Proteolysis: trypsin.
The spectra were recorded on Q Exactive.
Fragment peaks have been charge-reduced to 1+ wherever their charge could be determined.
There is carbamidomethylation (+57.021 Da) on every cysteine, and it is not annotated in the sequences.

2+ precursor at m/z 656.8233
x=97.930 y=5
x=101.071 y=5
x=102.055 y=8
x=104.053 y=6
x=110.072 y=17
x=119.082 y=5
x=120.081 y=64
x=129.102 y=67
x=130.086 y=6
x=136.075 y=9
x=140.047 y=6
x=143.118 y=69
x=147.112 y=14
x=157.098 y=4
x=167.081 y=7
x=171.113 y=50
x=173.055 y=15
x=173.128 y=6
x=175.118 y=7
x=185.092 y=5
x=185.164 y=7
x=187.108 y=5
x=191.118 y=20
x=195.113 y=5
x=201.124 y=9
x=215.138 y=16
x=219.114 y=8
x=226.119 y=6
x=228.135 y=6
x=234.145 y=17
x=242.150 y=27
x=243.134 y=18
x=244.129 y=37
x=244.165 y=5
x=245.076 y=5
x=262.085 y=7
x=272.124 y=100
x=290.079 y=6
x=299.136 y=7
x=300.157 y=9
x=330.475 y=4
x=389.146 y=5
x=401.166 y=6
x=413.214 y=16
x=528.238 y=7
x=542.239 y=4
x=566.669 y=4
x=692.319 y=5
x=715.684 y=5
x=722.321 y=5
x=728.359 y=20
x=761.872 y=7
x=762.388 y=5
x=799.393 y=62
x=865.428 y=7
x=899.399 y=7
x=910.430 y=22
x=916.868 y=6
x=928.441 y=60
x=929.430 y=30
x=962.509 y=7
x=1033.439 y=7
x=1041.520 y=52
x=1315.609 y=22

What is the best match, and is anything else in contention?
DGVIEASIDHEK
Reliability: very high
Other candidates: none found

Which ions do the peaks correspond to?
272.124	b3
129.102	y1-H2O
799.393	y7
928.441	y8
1041.520	y9
244.129	a3
910.430	y8-H2O
728.359	y6
243.134	int IE
110.072	imm H
215.138	int IE-CO
413.214	y3
173.055	b2
147.112	y1
201.124	int SI
102.055	imm E
528.238	y4
173.128	int SI-CO
130.086	y1-NH3
157.098	int GV

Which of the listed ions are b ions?
b2 and b3.

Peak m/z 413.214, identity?
m/z: 413.214 | Ion: y3 | Description: the last 3 residues (HEK), charge 1+

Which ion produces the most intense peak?
The peak at m/z 272.124 comes from b3, that is, the first 3 residues (DGV), charge 1+.

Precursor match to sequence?
Since the calculated m/z is 656.8226, the error works out to +1.1 ppm.